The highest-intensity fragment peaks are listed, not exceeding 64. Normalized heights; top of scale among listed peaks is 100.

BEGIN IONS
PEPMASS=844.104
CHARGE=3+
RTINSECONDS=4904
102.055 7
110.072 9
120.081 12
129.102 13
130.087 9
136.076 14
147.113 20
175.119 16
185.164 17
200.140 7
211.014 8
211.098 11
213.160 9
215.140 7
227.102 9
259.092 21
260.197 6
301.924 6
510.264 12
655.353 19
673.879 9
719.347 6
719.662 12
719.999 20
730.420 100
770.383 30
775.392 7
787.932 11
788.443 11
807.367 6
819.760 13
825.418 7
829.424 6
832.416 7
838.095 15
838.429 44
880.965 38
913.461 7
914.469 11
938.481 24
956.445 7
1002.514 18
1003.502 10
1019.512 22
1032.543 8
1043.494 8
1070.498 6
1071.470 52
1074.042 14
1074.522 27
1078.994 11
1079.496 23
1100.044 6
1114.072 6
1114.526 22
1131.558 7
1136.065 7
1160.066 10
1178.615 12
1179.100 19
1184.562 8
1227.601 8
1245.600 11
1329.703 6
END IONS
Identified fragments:
  175.119 y1
  673.879 y11²⁺
  730.420 y12²⁺
  787.932 y13²⁺
  880.965 y15²⁺
  938.481 y16²⁺
  1074.042 y19²⁺
  655.353 b6
  770.383 b7
  956.445 b9
  1071.470 b10
  1184.562 b11
  1032.543 b19²⁺
  1114.072 b20²⁺
  1329.703 y11-NH3
  200.140 a2
  838.095 precursor-H2O³⁺
  838.429 precursor-NH3³⁺
  215.140 int TL
  102.055 imm. E
  136.076 imm. Y
Best match: NLRGVDDGEDIPRETLIGIYER (prob. 90%)
Chemical formula: C108H176N32O38; Calculated monoisotopic mass: 2529.2823 Da; Share of listed intensity explained: 47%; Protein: IQ motif and SEC7 domain-containing protein 1 (Iqsec1, Q8R0S2); Neutral mass: 2529.290 Da; Residues whose order the peaks leave open: N1-R3, G4-D6, G8-E9, P12-I19

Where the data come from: The sample originates from Mus musculus. Sample details: strain: C57BL/10J; extract: SDS lysate, MED FASP LysC and trypsin digest. Enzyme: trypsin. Fragment spectra were generated by HCD and measured on Q Exactive HF.